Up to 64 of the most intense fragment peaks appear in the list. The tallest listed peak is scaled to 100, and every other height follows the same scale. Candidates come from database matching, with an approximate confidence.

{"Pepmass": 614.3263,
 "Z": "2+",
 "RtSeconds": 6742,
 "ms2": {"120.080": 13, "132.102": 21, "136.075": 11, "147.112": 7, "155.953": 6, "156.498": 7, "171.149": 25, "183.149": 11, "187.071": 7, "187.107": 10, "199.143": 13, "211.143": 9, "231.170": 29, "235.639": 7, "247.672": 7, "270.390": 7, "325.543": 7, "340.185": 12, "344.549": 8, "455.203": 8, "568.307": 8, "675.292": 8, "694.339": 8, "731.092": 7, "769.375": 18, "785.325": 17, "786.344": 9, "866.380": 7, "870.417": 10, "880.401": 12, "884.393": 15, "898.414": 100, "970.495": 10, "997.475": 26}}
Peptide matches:
- IPIEDGSGEVVL, 99%
Mods: none
Calculated mass: 1226.6394 Da
Error: -1.1 ppm
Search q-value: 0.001
From protein: Complement C3 (C3, P01024)
Neutral mass: 1226.638 Da
Termini: one end was not made by the enzyme
Order taken from the database: I1-P2, I3-D5, G6-G8
Ions assigned:
| m/z | ion |
|---|---|
| 132.102 | y1 |
| 231.170 | y2 |
| 211.143 | b2 |
| 568.307 | b5 |
| 769.375 | b8 |
| 898.414 | b9 |
| 997.475 | b10 |
| 694.339 | b7-H2O |
| 880.401 | b9-H2O |
| 183.149 | a2 |
| 870.417 | a9 |
| 171.149 | VV-CO internal |
| 187.071 | GE internal |
| 199.143 | VV internal |
| 340.185 | PIE internal |

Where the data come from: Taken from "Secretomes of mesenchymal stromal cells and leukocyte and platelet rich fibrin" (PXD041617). Organism: Homo sapiens. Conditions of this sample: material: L-PRF conditioned medium; extract: conditioned medium, 3 kDa ultrafiltration. Digestion protease: trypsin. Spectra were acquired by HCD fragmentation; the instrument was LTQ Orbitrap Elite.